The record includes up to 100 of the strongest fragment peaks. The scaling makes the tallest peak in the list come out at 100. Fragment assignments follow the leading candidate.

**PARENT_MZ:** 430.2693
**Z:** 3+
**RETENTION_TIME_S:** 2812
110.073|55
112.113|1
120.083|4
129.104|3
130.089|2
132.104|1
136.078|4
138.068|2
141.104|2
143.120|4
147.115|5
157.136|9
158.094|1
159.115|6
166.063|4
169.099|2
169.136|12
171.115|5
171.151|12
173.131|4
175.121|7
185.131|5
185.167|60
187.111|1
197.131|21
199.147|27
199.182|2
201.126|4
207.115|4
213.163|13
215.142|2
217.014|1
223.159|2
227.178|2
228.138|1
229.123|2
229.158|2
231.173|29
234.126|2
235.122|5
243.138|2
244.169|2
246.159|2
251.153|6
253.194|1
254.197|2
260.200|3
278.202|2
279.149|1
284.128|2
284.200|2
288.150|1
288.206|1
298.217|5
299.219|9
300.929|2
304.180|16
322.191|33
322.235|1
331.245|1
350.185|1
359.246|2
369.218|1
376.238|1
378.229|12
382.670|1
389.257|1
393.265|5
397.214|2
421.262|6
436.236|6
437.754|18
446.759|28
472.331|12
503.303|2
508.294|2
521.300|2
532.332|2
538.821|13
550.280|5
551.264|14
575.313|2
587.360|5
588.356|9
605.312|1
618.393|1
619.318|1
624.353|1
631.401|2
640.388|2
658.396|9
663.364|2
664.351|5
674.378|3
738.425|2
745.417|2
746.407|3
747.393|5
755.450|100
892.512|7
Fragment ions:
175.12 → y1 +R
246.16 → y2 +A
359.25 → y3 +I
472.33 → y4 +I
587.36 → y5 +D
658.40 → y6 +A
755.45 → y7 +P
378.23 → y7(2+)
892.51 → y8 +H
446.76 → y8(2+)
503.30 → y9(2+) +I
538.82 → y10(2+) +A
588.36 → y11(2+) +V
213.16 → b2 +LV
284.20 → b3 +A
631.40 → b6 +IHP
158.09 → y1-17
640.39 → y6-18
738.43 → y7-17
437.75 → y8-18(2+)
185.17 → a2
141.10 → int. PA-28
143.12 → int. VA-28
157.14 → int. AI-28
169.10 → int. PA
171.12 → int. VA
185.13 → int. AI
199.18 → int. II-28
201.13 → int. DI-28
223.16 → int. IH-28
227.18 → int. II
229.12 → int. DI
235.12 → int. HP
251.15 → int. IH
284.13 → int. PAD
298.22 → int. IIA
322.19 → int. AIH
397.21 → int. PADI
421.26 → int. VAIH
110.07 → H immonium
Best hit: LVAIHPADIIAR
Confidence in the match: confident, 99%
Modifications: none | Bonds covered: 11 of 11 | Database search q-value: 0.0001 | Observed mass: 1287.786 Da | Residues the ladder does not order: none

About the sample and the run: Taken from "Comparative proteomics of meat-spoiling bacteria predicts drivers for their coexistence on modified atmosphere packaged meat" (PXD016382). The protease here was trypsin. Instrument = Q Exactive HF-X; fragmentation = HCD.